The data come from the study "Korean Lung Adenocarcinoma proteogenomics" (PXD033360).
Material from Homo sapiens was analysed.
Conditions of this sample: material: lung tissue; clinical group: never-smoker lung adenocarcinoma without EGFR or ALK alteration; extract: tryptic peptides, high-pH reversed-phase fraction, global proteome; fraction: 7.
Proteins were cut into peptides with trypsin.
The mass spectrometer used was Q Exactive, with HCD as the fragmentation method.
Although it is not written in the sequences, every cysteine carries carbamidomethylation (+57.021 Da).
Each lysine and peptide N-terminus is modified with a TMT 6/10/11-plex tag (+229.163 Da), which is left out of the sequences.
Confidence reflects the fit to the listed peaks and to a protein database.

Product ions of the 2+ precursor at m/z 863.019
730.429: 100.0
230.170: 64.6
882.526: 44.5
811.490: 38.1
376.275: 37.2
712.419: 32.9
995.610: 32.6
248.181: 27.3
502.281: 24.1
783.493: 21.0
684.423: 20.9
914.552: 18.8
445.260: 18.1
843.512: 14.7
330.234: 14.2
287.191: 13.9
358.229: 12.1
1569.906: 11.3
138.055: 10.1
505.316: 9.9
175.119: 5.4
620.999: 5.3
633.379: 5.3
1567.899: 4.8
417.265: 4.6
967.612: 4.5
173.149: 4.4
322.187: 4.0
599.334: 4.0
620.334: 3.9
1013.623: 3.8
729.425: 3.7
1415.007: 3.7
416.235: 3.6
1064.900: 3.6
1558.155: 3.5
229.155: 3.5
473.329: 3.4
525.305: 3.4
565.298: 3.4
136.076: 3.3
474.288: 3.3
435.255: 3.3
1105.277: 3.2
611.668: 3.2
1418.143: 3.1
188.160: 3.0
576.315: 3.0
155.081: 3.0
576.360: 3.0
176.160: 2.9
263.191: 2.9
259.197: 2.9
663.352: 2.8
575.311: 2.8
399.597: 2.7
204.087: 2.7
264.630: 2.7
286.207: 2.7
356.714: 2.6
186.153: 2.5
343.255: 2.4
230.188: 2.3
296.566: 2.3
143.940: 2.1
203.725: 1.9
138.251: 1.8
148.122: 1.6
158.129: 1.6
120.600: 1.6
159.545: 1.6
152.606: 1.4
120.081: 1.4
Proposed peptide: GASGPLVALPGAEK - confident
Molecular formula: C72[13C]8H135N17[15N]2O22; Calculated mass: 1724.0238 Da; Intensity explained: 75%; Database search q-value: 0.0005; Taxon: Homo sapiens; Observed mass: 1724.023 Da; Stretches of unproven order: none
Ions assigned: 155.081: internal GP, 230.170: intact tag, 259.197: a1, 287.191: b1, 330.234: a2, 358.229: b2, 376.275: y1, 417.265: a3, 445.260: b3, 474.288: a4, 502.281: b4, 505.316: y2, 576.360: y3, 599.334: b5, 633.379: y4, 684.423: a6, 712.419: b6, 730.429: y5, 783.493: a7, 811.490: b7, 843.512: y6, 882.526: b8, 914.552: y7, 967.612: a9, 995.610: b9, 1013.623: y8